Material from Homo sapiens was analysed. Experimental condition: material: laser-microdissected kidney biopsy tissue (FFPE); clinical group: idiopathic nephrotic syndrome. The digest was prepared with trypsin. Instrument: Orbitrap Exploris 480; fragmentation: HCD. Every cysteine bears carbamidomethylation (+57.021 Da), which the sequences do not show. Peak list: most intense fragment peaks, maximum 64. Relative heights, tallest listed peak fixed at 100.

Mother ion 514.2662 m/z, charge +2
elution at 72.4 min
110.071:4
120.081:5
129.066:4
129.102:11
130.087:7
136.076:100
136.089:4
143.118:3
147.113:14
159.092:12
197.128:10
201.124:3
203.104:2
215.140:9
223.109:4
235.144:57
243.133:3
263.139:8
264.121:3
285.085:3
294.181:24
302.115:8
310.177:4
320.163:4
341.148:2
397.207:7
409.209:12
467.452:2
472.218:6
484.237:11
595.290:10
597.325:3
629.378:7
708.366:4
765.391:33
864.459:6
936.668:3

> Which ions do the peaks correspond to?
| m/z | ion |
|---|---|
| 147.113 | y_1 |
| 294.181 | y_2 |
| 409.209 | y_3 |
| 595.290 | y_4 |
| 708.366 | y_5 |
| 765.391 | y_6 |
| 864.459 | y_7 |
| 263.139 | b_2 |
| 320.163 | b_3 |
| 129.102 | y_1-H2O |
| 130.087 | y_1-NH3 |
| 235.144 | a_2 |
| 302.115 | internal-WD |
| 472.218 | internal-GLWD |
| 120.081 | Imm-F |
| 136.076 | Imm-Y |
| 159.092 | Imm-W |

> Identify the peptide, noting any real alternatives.
YVGLWDFK (confidence 0.99)

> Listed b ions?
b2 and b3.

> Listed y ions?
y1, y2, y3, y4, y5, y6 and y7.